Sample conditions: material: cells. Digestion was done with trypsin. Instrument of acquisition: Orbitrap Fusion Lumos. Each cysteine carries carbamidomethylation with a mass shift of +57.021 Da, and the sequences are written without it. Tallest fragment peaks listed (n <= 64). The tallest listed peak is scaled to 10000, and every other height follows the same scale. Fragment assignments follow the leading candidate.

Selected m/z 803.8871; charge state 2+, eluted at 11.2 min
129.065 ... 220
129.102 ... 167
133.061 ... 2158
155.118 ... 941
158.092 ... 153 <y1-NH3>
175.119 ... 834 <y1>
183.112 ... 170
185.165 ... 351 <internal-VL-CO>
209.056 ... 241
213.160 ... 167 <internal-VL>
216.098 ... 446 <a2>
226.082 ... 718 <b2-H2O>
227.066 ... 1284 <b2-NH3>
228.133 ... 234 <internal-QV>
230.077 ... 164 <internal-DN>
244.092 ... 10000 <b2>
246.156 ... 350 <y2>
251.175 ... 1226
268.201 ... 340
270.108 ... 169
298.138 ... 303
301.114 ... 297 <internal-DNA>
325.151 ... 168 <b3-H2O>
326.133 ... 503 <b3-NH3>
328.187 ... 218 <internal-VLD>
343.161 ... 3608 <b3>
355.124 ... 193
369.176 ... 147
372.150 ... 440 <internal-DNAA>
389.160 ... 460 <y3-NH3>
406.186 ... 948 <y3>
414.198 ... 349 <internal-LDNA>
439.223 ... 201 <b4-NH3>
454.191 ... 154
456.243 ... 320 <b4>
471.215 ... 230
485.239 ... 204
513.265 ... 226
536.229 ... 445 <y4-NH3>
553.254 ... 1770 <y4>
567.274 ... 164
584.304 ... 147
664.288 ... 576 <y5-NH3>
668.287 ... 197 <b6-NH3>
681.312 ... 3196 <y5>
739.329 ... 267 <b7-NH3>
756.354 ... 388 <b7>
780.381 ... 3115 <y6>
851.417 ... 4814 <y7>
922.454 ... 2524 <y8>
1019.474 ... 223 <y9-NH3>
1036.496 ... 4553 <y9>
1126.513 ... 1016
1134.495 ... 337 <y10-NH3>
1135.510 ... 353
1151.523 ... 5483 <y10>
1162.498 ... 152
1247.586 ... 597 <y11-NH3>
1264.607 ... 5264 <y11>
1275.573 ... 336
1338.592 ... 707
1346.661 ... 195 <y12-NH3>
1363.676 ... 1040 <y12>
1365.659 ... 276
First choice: DQVLDNAAVQFCAR (confidence 0.99)
Chemical formula: C67H107N21O23S; Calculated mass: 1605.7569 Da; Matched intensity: 85%; Cleavages seen: 12 of 13